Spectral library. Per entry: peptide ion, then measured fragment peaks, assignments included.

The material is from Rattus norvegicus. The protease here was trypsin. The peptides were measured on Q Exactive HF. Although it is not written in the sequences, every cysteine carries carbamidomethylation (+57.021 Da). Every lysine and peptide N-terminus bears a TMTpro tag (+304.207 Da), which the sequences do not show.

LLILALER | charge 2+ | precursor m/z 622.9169
110.071	2	?
116.071	1	?
120.081	2	?
158.092	1	y1-17
175.119	13	y1
230.170	2	?
233.180	1	?
269.125	1	?
287.135	2	y2-17
298.212	1	?
305.214	2	intact tag
390.303	2	a1
400.219	1	y3-17
411.296	1	?
418.298	6	b1
451.320	2	?
483.329	1	?
488.283	2	y4
531.382	7	b2
601.367	2	y5
644.466	12	b3
652.400	1	?
668.451	1	?
714.450	1	y6
715.454	2	?
757.550	4	b4
758.553	5	?
827.534	2	y7
828.536	4	?
828.589	3	b5
829.591	6	?
941.615	1	?
942.677	2	?
1013.656	4	?
1016.666	3	?
1067.667	5	?
1071.678	8	?
1084.691	64	?
1088.703	100	?
1116.698	13	?
1145.690	1	?
1245.828	75	?
1305.722	1	?
ID confidence: 99%

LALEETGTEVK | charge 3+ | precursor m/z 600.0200
113.071	3	?
141.066	7	int. TG-18
159.076	7	int. TG
167.081	2	?
183.113	5	?
185.092	4	?
195.076	4	?
203.102	5	int. ET-28
213.087	8	int. ET-18
230.170	6	?
231.097	7	int. ET
233.180	5	?
241.082	4	int. EE-18
242.113	12	int. TGT-18
243.133	2	int. LE
259.092	6	int. EE
260.124	2	int. TGT
270.108	8	?
305.214	8	intact tag
324.119	5	?
342.129	3	?
343.161	2	?
353.145	5	?
371.156	4	?
388.287	3	?
390.303	5	a1
418.298	24	b1
436.254	3	?
451.319	100	y1
461.340	2	a2
472.274	2	?
489.335	66	b2
549.338	2	?
550.388	74	y2
574.424	6	a3
602.419	80	b3
651.436	3	?
661.420	8	y3-18
679.431	22	y3
703.467	7	a4
731.462	93	b4
762.468	3	y4-18
764.520	2	?
780.478	8	y4
819.489	8	y5-18
832.509	7	a5
837.499	4	y5
838.503	5	?
860.504	25	b5
861.507	32	?
921.539	3	?
944.544	6	?
961.552	4	b6
962.555	9	?
1000.562	6	b7-18
1018.573	6	b7
1039.630	10	?
1043.644	12	?
1084.603	5	?
1102.613	6	?
1119.621	2	b8
1199.767	22	?
1203.660	3	?
1231.656	4	?
ID confidence: 99%

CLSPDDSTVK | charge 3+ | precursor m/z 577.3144
110.071	5	?
120.081	2	?
125.071	2	?
143.082	1	?
153.066	2	?
159.092	2	?
171.076	3	?
173.128	5	int. LS-28
185.092	5	int. SP
201.123	1	int. LS
203.066	2	int. DS
213.087	15	int. PD
224.139	2	?
230.170	5	?
232.177	2	?
233.180	4	?
256.129	3	?
268.093	1	?
286.103	2	?
300.119	3	int. SPD
305.214	7	intact tag
322.241	2	?
323.225	4	?
328.114	33	int. PDD
374.236	3	?
387.151	1	?
388.288	3	?
397.135	11	?
415.146	8	int. SPDD
437.250	4	a1
450.317	2	?
451.320	91	y1
462.162	2	?
465.245	38	b1
480.172	4	?
487.320	2	?
498.183	2	?
550.335	9	a2
550.388	47	y2
621.371	1	?
635.351	2	?
637.366	13	a3
647.351	20	b3-18
651.436	13	y3
664.359	1	?
665.361	100	b3
702.447	8	?
716.408	3	?
738.468	7	y4
853.495	4	y5
859.430	2	b5-18
877.440	12	b5
968.522	4	y6
974.457	4	b6-18
992.468	14	b6
1029.552	2	?
1047.562	2	y7-18
1061.488	8	b7-18
1065.575	3	y7
1079.500	4	b7
1080.618	2	?
1093.689	2	?
1144.525	2	?
1162.536	8	b8-18
ID confidence: 99%

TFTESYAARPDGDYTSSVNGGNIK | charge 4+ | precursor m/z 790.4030
136.076	25	imm. Y
159.113	3	?
172.071	6	int. NG
200.139	3	?
229.093	4	int. NGG
230.170	4	?
233.180	3	?
305.214	6	intact tag
343.136	4	int. NGGN
388.288	6	?
406.262	4	b1
451.320	87	y1
461.304	3	?
553.330	4	b2
564.404	25	y2
654.378	5	b3
678.447	11	y3
735.469	10	y4
775.463	5	y5-17
783.421	9	b4
792.490	18	y5
852.441	9	b5-18
870.450	9	b5
872.479	5	?
889.506	9	y6-17
906.532	18	y6
1015.506	3	b6-18
1104.550	3	b7
1331.691	20	b9
1516.850	6	?
1543.771	29	b11
1600.793	3	b12
1697.809	4	b13-18
1715.819	100	b13
1850.887	4	a14
1878.882	58	b14
1935.909	8	?
1951.936	8	a15
1961.920	17	b15-18
1979.930	31	b15
2022.944	4	?
2030.942	4	?
2038.965	8	a16
2048.951	25	b16-18
2066.961	21	b16
2099.960	4	?
2107.980	6	?
2117.973	12	?
2125.998	19	a17
2135.984	62	b17-18
2153.994	41	b17
2210.123	9	?
2214.137	5	?
2225.069	10	a18
2235.053	7	b18-18
2253.062	12	b18
2270.090	6	?
2367.106	9	b19
2370.260	17	?
2424.128	8	b20
2464.124	4	b21-17
2481.147	4	b21
2578.167	6	b22-17
2595.190	6	b22
ID confidence: 99%